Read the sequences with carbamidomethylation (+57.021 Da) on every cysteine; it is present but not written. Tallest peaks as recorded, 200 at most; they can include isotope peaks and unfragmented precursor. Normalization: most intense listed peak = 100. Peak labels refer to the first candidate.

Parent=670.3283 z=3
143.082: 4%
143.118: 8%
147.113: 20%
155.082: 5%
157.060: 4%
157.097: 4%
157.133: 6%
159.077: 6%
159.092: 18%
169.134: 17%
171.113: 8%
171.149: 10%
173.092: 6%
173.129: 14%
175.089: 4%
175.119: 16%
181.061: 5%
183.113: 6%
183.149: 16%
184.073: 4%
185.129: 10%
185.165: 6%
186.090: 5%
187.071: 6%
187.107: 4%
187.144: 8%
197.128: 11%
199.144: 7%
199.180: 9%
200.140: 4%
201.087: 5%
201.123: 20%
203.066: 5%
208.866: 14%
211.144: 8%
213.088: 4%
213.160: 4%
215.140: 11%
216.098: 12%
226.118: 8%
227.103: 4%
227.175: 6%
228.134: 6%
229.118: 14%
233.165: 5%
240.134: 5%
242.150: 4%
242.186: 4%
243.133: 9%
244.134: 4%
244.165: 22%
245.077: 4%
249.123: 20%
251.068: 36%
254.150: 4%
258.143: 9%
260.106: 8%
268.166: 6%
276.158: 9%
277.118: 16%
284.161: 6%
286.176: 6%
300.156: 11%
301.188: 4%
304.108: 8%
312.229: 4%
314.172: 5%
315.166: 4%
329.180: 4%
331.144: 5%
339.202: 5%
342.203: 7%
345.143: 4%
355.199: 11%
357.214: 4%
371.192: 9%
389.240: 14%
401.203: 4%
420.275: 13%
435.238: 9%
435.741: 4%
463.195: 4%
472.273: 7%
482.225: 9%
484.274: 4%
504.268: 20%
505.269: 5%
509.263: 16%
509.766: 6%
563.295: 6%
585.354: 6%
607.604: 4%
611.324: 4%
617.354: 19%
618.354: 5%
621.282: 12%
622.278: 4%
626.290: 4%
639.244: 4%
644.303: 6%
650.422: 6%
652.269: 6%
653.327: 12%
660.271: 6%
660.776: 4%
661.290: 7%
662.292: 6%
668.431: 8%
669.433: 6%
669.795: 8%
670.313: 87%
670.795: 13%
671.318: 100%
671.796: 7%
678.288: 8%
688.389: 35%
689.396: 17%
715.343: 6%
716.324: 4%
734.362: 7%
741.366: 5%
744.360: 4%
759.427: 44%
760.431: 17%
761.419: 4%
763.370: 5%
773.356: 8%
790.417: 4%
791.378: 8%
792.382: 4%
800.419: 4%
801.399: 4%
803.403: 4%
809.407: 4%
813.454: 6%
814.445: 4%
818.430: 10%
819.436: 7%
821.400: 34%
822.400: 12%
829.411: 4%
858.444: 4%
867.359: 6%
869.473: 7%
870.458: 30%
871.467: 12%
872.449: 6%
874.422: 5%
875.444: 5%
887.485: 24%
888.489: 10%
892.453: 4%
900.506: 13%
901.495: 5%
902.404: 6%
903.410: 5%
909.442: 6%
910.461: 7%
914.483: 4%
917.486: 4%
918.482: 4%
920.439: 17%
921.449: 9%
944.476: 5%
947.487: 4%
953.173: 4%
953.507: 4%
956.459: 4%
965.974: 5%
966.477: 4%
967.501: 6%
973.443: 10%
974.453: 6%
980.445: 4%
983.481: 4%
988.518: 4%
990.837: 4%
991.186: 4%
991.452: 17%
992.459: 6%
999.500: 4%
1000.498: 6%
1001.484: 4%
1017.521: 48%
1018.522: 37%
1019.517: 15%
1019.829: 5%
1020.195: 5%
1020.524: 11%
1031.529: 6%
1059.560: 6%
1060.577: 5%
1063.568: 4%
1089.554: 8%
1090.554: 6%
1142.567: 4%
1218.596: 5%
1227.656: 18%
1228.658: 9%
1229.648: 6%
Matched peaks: y1 (147.113); immonium W (159.092); int(GTG) (216.098); a2 (249.123); y2-H2O (258.143); y2 (276.158); b2 (277.118); int(GLE) (300.156); int(LEA) (314.172); int(GTGL) (329.180); int(AMQ) (331.144); int(LDL) (342.203); int(GLEA) (371.192); y3 (389.240); int(TGLE) (401.203); y8-H2O++ (435.238); y8-H2O++ 13C (435.741); b3 (463.195); y4 (504.268); y4 13C (505.269); y5 (617.354); y5 13C (618.354); b6-H2O (660.271); b6 (678.288); y6 (688.389); y6 13C (689.396); y7 (759.427); y7 13C (760.431); b7-H2O (773.356); b7 (791.378); b7 13C (792.382); y8-H2O (869.473); y8-NH3 (870.458); y8-NH3 13C (871.467); y8 (887.485); y8 13C (888.489); b8-H2O (902.404); b8-H2O 13C (903.410); b9-H2O (973.443); b9-H2O 13C (974.453); b9 (991.452); b9 13C (992.459); y9-NH3 (1001.484); y10 (1089.554); y10 13C (1090.554); y11 (1218.596)
Proposed sequence: FEWGTGLEAMQAALDLEK, 0.99
Elemental formula: C90H137N21O29S
Calculated monoisotopic mass: 2007.9612 Da
Precursor mass error: +0.9 ppm
Explained intensity: 28%
Protein match: Ferritin (PMEA_00022885, A0AAU9XFS4)
Position in protein: 305-322
Order not shown by the fragments: F1-E2, G4-G6

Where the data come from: The biological source of the sample is Pocillopora acuta. Proteins were cut into peptides with trypsin. Spectra from Q Exactive HF, fragmentation method HCD.